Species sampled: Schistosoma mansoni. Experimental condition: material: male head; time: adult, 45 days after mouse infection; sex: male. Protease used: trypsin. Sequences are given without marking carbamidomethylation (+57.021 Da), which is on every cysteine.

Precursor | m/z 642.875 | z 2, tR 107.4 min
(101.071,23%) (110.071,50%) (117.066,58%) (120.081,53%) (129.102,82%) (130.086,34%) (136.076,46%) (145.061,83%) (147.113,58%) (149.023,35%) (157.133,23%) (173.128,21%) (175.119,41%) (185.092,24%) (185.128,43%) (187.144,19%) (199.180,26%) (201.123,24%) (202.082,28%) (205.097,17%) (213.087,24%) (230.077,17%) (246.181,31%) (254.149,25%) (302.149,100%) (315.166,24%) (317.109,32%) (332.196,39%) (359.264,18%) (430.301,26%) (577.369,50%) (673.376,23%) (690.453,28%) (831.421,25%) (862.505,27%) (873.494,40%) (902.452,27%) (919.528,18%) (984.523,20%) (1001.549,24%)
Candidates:
  LAVQSIFTHLR, 99%
Mods: none
Elemental formula: C59H97N17O15
Share of listed intensity explained: 26%
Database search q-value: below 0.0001
Stretches of unproven order: L1-A2, S5-I6, F7-L10
Fragment ions: 101.071 -> Q immonium; 110.071 -> H immonium; 120.081 -> F immonium; 157.133 -> a2; 175.119 -> y1; 185.128 -> b2; 315.166 -> internal VQS; 673.376 -> y5; 873.494 -> y7; 984.523 -> y8-17; 1001.549 -> y8